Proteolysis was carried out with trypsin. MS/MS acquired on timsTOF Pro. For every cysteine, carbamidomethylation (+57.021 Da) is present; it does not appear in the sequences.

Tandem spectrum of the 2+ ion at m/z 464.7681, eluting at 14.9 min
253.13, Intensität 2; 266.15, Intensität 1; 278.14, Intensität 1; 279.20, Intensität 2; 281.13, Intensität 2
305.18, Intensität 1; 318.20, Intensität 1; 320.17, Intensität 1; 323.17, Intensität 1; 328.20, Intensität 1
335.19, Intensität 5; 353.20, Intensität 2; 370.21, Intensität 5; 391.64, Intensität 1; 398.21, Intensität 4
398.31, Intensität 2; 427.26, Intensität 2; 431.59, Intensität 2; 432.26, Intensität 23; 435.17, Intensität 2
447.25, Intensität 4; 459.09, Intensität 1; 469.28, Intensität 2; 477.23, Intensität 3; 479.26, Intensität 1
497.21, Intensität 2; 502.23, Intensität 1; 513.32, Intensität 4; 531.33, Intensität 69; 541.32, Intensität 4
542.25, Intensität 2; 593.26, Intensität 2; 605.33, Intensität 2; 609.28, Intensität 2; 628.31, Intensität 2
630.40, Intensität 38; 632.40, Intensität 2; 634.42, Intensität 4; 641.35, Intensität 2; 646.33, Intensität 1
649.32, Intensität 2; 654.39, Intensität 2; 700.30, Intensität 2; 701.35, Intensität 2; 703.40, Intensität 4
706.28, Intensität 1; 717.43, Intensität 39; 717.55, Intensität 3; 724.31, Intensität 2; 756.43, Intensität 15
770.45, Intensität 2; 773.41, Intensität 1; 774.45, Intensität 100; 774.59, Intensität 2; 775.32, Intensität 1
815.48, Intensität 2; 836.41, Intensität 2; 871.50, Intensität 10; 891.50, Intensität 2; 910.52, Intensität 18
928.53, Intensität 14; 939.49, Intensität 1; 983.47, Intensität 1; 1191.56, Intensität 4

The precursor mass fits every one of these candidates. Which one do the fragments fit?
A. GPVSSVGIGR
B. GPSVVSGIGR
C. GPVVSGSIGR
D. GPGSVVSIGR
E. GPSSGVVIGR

Candidate D, GPGSVVSIGR.

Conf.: very strong
Assignments:
y4+ 432.26
y5+ 531.33
y6+ 630.40
y7+ 717.43
y8+ 774.45
y9+ 871.50
b5+ 398.21
y3-NH3+ 328.20
y5-H2O+ 513.32
b4-H2O+ 281.13
b6-H2O+ 479.26
a5+ 370.21
prec+ 928.53